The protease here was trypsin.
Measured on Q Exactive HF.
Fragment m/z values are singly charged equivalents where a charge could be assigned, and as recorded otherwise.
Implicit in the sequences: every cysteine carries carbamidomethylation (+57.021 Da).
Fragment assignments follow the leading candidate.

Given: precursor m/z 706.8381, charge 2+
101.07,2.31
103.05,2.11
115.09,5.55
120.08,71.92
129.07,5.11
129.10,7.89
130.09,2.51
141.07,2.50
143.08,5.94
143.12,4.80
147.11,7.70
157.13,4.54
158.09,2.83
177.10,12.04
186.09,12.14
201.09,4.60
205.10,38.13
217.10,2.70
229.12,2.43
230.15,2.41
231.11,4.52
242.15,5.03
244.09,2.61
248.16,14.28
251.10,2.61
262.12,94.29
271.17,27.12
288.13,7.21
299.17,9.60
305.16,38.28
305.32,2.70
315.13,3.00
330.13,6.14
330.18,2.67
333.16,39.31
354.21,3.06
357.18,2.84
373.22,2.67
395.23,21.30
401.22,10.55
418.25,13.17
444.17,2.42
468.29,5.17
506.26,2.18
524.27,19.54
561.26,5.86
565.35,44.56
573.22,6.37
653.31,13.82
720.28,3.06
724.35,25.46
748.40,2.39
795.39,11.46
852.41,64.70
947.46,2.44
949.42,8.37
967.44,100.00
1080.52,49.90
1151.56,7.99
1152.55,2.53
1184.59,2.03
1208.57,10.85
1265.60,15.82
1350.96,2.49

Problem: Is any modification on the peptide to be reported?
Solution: No, nothing to report.

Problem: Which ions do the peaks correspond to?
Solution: [(967.44, "y9"), (262.12, "b3"), (120.08, "imm F"), (852.41, "y8"), (1080.52, "y10"), (333.16, "b4"), (305.16, "a4"), (205.10, "b2"), (724.35, "y6"), (395.23, "y3"), (524.27, "y4"), (1265.60, "y13"), (248.16, "y2"), (653.31, "y5"), (186.09, "internal-GGA"), (177.10, "a2"), (795.39, "y7"), (299.17, "internal-GGAL"), (949.42, "y9-H2O"), (1151.56, "y11"), (129.10, "y1-H2O"), (147.11, "y1"), (330.13, "internal-AEE"), (143.08, "internal-AA"), (561.26, "b6"), (115.09, "internal-AA-CO"), (129.07, "internal-GA"), (242.15, "internal-GAL"), (201.09, "internal-AE"), (315.13, "internal-DGAA"), (357.18, "internal-GALD"), (244.09, "internal-DGA"), (130.09, "y1-NH3"), (229.12, "internal-LD"), (230.15, "y2-H2O"), (101.07, "internal-GA-CO"), (506.26, "y4-H2O")]

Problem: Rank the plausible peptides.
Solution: FGGALDGAAEEFTK
Probability correct: 99%

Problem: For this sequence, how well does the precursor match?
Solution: Calculated m/z 706.8383 implies an error of -0.2 ppm.

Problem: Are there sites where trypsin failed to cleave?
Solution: There are none.